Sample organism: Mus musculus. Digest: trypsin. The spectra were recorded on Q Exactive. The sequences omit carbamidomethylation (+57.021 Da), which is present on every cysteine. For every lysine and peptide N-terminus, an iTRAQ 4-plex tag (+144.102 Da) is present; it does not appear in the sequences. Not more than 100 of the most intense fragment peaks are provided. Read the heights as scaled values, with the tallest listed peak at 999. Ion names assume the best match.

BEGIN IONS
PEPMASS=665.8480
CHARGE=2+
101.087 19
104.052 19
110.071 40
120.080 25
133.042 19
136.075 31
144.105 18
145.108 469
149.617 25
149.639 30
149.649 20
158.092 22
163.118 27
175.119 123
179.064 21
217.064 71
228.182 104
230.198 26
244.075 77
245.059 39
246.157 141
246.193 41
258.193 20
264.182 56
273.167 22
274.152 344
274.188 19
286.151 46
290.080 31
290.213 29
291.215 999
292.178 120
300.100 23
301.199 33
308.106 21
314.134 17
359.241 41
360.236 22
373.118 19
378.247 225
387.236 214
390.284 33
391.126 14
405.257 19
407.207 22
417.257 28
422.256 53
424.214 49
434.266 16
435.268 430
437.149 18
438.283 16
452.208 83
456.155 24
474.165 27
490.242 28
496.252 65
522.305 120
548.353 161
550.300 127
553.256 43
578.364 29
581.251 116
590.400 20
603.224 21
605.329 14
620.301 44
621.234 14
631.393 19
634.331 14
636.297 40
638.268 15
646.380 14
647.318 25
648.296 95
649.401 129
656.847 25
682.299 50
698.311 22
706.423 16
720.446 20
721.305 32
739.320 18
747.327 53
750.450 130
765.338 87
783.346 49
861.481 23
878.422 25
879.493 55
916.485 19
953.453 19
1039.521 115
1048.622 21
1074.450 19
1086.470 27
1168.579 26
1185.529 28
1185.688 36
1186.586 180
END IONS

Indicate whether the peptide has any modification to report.
No modifications to list.

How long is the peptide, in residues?
The peptide has 9 residues.

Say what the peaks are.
{"F immonium": 120.080, "C(cam) immonium": 133.042, "whole tag": 145.108, "a1": 264.182, "y1-17": 274.188, "int(CE)": 290.080, "y1": 291.215, "b1": 292.178, "y2-18": 360.236, "int(CET-18)": 373.118, "y2": 378.247, "int(CET)": 391.126, "y3-18": 417.257, "a2": 424.214, "y3": 435.268, "b2": 452.208, "y4": 548.353, "a3": 553.256, "b3": 581.251, "y5-18": 631.393, "y5": 649.401, "precursor-18^2": 656.847, "b4": 682.299, "y6": 750.450, "b5-18": 765.338, "b5": 783.346, "y7-18": 861.481, "b6-18": 878.422, "y7": 879.493, "b7": 953.453, "y8": 1039.521}

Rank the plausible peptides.
1) FCETTIGSK | secure

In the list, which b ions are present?
b1, b2, b3, b4, b5 and b7.